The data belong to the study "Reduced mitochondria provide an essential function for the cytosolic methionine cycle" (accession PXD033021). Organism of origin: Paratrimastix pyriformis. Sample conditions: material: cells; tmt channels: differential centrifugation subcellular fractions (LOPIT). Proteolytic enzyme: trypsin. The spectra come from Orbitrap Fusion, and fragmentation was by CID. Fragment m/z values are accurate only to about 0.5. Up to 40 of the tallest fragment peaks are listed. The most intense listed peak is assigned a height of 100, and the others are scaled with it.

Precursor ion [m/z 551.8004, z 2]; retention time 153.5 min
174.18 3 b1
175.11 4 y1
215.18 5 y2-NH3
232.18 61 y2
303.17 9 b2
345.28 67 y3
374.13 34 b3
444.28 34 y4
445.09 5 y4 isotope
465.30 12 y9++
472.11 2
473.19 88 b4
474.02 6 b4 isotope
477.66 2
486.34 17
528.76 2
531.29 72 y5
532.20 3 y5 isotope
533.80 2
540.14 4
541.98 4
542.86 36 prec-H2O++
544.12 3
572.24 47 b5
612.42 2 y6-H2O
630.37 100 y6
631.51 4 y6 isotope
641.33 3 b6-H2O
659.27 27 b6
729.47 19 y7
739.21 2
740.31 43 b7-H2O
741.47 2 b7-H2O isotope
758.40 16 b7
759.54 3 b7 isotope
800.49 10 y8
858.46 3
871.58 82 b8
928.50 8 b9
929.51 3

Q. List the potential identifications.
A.
  [Acetyl]-MEAVVSVLGR | firm, 99%

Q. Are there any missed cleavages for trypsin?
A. There are none.

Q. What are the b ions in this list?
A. b1, b2, b3, b4, b5, b6, b7, b8 and b9.

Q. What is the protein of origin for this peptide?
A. Membrane bound O-acyl transferase family protein (PAPYR_6529, A0ABQ8UHG5), residues 2 to 11.

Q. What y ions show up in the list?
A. y1, y2, y3, y4, y5, y6, y7, y8 and y9.